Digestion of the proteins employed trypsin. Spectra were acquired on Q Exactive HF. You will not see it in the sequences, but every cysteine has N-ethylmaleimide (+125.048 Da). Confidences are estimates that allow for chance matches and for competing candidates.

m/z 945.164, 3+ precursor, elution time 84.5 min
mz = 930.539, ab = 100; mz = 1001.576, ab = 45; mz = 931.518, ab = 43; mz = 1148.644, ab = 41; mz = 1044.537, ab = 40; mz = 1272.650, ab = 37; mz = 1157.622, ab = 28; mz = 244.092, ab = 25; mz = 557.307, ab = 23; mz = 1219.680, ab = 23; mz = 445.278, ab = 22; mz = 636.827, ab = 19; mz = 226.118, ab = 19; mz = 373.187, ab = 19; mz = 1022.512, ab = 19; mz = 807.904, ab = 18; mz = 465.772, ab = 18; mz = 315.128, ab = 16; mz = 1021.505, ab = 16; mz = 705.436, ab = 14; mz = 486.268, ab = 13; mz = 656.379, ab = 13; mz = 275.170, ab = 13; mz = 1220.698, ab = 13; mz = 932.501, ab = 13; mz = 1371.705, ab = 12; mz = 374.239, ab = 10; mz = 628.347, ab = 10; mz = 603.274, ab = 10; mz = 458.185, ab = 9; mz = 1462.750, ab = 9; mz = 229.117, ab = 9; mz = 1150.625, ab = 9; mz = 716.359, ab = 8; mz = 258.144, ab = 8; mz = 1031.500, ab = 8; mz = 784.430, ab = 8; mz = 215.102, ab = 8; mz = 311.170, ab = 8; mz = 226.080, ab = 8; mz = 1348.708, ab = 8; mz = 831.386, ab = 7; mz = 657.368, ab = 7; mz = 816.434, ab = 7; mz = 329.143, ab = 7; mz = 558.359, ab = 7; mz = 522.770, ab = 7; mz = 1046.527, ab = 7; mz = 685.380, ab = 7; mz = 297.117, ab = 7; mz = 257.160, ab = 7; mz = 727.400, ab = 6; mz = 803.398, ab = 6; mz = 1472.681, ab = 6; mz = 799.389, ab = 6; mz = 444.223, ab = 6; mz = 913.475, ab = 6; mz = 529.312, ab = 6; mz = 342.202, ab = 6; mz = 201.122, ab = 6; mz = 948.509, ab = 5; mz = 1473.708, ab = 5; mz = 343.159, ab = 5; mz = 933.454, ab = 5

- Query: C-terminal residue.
  Lysine [K].

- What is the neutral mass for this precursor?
  A neutral mass of 2832.470 Da follows from (m/z − 1.00728) × 3.

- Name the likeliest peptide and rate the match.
  AGLSLKDMDLIDVNEAFAPQFLAVQK, very strong, 99%

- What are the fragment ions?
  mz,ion
201.122,int LS
215.102,int DV
226.080,int NE-H2O
226.118,int PQ
229.117,int DL
244.092,int NE
257.160,y2-H2O
258.144,y2-NH3
275.170,y2
297.117,int NEA-H2O
311.170,b4-H2O
315.128,int NEA
329.143,int DVN
342.202,int DLI
343.159,int VNE
373.187,int PQF
374.239,y3
444.223,int FAPQ
445.278,y4
458.185,int DVNE
465.772,y8(2+)
486.268,int PQFL
522.770,b10(2+)
557.307,int PQFLA
558.359,y5
636.827,b12(2+)
656.379,int PQFLAV
685.380,b7
705.436,y6
799.389,b8-NH3
807.904,b15(2+)
816.434,b8
930.539,y8
1001.576,y9
1044.537,b10
1148.644,y10
1157.622,b11
1219.680,y11
1272.650,b12
1348.708,y12
1371.705,b13
1462.750,y13

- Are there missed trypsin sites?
  Total missed: 1 (after K6).

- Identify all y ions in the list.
  y2, y3, y4, y5, y6, y8, y9, y10, y11, y12 and y13.